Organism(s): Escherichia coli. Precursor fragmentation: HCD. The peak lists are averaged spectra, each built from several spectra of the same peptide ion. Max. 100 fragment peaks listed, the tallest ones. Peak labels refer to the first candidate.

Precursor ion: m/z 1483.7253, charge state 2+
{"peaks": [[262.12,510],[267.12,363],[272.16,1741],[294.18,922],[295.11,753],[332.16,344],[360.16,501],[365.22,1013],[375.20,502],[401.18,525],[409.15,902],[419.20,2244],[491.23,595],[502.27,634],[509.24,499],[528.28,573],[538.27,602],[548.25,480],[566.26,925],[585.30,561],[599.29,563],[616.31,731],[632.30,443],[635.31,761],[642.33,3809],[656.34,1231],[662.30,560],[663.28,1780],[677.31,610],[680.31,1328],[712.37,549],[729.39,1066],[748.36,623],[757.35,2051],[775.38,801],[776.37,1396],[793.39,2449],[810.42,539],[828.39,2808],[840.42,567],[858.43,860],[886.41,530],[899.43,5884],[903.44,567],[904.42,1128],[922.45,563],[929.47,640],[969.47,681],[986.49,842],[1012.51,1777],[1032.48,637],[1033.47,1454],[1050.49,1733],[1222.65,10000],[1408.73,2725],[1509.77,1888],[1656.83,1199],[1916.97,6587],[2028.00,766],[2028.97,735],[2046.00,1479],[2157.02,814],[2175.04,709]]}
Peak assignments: {"y12": 1222.65, "y17": 1916.97, "y9": 899.43, "y6": 642.33, "y8": 828.39, "y13": 1408.73, "b7": 793.39, "b4": 419.20, "y7": 757.35, "y14": 1509.77, "b6-17": 663.28, "y10": 1012.51, "b3": 272.16, "b9": 1050.49, "y18": 2046.00, "b9-17": 1033.47, "b7-17": 776.37, "b6": 680.31, "y15": 1656.83, "b8-17": 904.42, "b7-64": 729.39, "y3": 365.22, "b5": 566.26, "y2": 294.18, "int(M(+15.99)FN)": 409.15, "b9-64": 986.49, "b7-18": 775.38, "y18-18": 2028.00, "int(M(+15.99)F)": 295.11, "y18-17": 2028.97, "b6-64": 616.31, "b9-18": 1032.48, "b5-64": 502.27, "a5": 538.27, "y4": 528.28, "b8-18": 903.44, "y5": 585.30, "b6-18": 662.30, "b4-18": 401.18, "int(FN)": 262.12, "int(FNL)": 375.20, "int(PYFT)": 509.24, "b5-18": 548.25, "int(M(+15.99)F-28)": 267.12, "int(ALM(+15.99))": 332.16}
Best hit: SALM(+15.99)FNLQEPYFTWPLIAADGGYAFK, 0.99
Elemental formula: C142H200N30O38S
Theoretical neutral mass: 2965.4361 Da
Intensity explained: 86%
Bond coverage: 20 of 25
Protein's organism: Escherichia coli
Residues the ladder does not order: S1-L3, P10-Y11, P15-L16, F25-K26